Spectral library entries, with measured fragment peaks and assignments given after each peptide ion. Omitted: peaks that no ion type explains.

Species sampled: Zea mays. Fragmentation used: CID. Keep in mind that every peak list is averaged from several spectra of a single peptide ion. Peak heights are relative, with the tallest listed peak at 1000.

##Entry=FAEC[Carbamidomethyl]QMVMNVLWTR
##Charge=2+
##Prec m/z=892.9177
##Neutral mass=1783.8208
m/z, intensidad, asignación
276.1620, 111, y2+
462.2384, 784, y3+
489.1702, 106, int(AEC[Carbamidomethyl]Q)
508.1773, 243, b4+
575.3211, 847, y4+
576.3160, 283, y4+ isotope
636.2331, 326, b5+
674.3898, 360, y5+
719.3323, 237, y11++
767.2704, 404, b6+
770.4204, 128, y6-H2O+
783.8559, 164, y12++
788.4306, 765, y6+
866.3447, 361, b7+
919.4701, 1000, y7+
1018.5386, 697, y8+
1149.5765, 508, y9+
1277.6292, 91, y10+
1278.6355, 101, y10+ isotope
Posterior probability: 0.99

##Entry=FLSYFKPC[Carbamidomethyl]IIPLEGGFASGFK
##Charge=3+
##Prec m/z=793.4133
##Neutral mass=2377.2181
m/z, intensidad, asignación
499.2610, 120, int(KPC[Carbamidomethyl]I)
555.2763, 838, y11++
578.7872, 208, b9++
611.8182, 137, y12++
612.3299, 182, y12++ isotope
635.3324, 140, b10++
658.3125, 146, b5+
713.3494, 123, y7+
770.3712, 402, y8+
899.4132, 364, y9+
934.4786, 97, y17++
1012.4978, 142, y10+
1043.4904, 164, b8+
1059.5260, 365, y19++
1109.5499, 1000, y11+
1156.5712, 306, b9+
1269.6538, 205, b10+
Posterior probability: 0.99

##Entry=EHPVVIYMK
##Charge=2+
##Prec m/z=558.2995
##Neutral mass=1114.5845
m/z, intensidad, asignación
249.0936, 95, b2-H2O+
267.1045, 237, b2+
268.1117, 56, b2+ isotope
278.1498, 58, y2+
296.1905, 126, int(PVV)
376.2164, 45, int(VIY)
409.2736, 187, int(PVVI)
425.2414, 80, y7++
441.2100, 152, y3+
445.2104, 73, b4-H2O+
544.2775, 87, b5-H2O+
549.2866, 79, parent-H2O++
554.2896, 178, y4+
562.2898, 114, b5+
572.3339, 238, int(PVVIY)
653.3575, 206, y5+
657.3602, 84, b6-H2O+
675.3718, 188, b6+
703.3772, 66, int(PVVIYM)
752.4266, 97, y6+
838.4356, 97, b7+
849.4789, 1000, y7+
Posterior probability: 0.99